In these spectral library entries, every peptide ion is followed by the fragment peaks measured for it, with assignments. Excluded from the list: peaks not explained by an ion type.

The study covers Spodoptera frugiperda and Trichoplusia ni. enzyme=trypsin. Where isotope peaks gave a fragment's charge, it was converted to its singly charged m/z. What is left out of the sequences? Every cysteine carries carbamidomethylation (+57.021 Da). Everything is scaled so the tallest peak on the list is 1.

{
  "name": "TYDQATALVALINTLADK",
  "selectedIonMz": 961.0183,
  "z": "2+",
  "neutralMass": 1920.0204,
  "x": [129.10, 130.09, 136.08, 147.11, 237.12, 244.09, 262.14, 265.12, 284.20, 286.18, 315.13, 333.18, 380.15, 407.16, 446.26, 547.31, 561.23, 661.35, 774.43, 887.51, 958.56, 1057.62, 1170.70, 1241.76, 1342.79],
  "intensity": [0.43, 0.13, 0.49, 0.41, 1.00, 0.37, 0.12, 0.43, 0.10, 0.13, 0.15, 0.37, 0.37, 0.10, 0.12, 0.26, 0.11, 0.44, 0.42, 0.31, 0.68, 0.57, 0.39, 0.14, 0.31],
  "ion": ["y1-H2O", "y1-NH3", "imm Y", "y1", "a2", "DQ internal", "y2", "b2", "ALV internal", "TAL internal", "DQA internal", "y3", "b3", "YDQ internal", "y4", "y5", "b5-H2O", "y6", "y7", "y8", "y9", "y10", "y11", "y12", "y13"]
}
Confidence: confident, 99%

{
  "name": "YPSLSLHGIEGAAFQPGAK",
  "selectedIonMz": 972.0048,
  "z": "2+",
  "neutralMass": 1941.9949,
  "x": [110.07, 120.08, 129.10, 130.09, 136.08, 147.11, 155.08, 218.15, 226.12, 233.13, 261.12, 275.17, 330.14, 348.15, 354.21, 372.22, 483.26, 770.42, 798.42, 846.45, 855.44, 968.52, 975.49, 1097.56, 1145.59, 1197.63, 1225.62, 1282.65, 1296.66, 1443.73, 1571.78, 1943.00],
  "intensity": [0.10, 0.12, 0.10, 0.04, 0.13, 0.09, 0.09, 0.10, 0.15, 0.06, 0.06, 0.10, 0.06, 0.05, 0.07, 1.00, 0.10, 0.08, 0.09, 0.06, 0.05, 0.06, 0.06, 0.05, 0.15, 0.06, 0.12, 0.20, 0.13, 0.08, 0.12, 0.11],
  "ion": ["imm H", "imm F", "y1-H2O", "y1-NH3", "imm Y", "y1", "PG internal", "y2", "QP internal", "a2", "b2", "y3", "b3-H2O", "b3", "y4-H2O", "y4", "y5-NH3", "a7", "b7", "y9", "b8", "b9", "y10", "b10", "y12", "a12", "b12", "y13", "b13", "b14", "b15", "prec"]
}
Confidence: confident, 99%

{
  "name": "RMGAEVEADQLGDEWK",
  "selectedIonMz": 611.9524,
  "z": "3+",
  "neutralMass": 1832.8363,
  "x": [129.10, 130.09, 147.11, 159.09, 171.11, 187.07, 244.09, 333.19, 416.21, 444.22, 517.25, 545.25, 634.28, 644.32, 745.36, 747.36, 773.36, 844.39, 858.39, 959.42, 1087.48],
  "intensity": [0.60, 0.42, 0.66, 0.34, 0.19, 0.15, 0.18, 0.44, 0.13, 0.15, 0.16, 1.00, 0.60, 0.64, 0.27, 0.31, 0.61, 0.15, 0.16, 0.34, 0.18],
  "ion": ["y1-H2O", "y1-NH3", "y1", "imm W", "LG internal", "AD internal", "DQ internal", "y2", "b4", "y3-H2O", "a5", "b5", "y5", "b6", "a7", "y6", "b7", "b8", "y7-NH3", "b9", "b10"]
}
Confidence: confident, 99%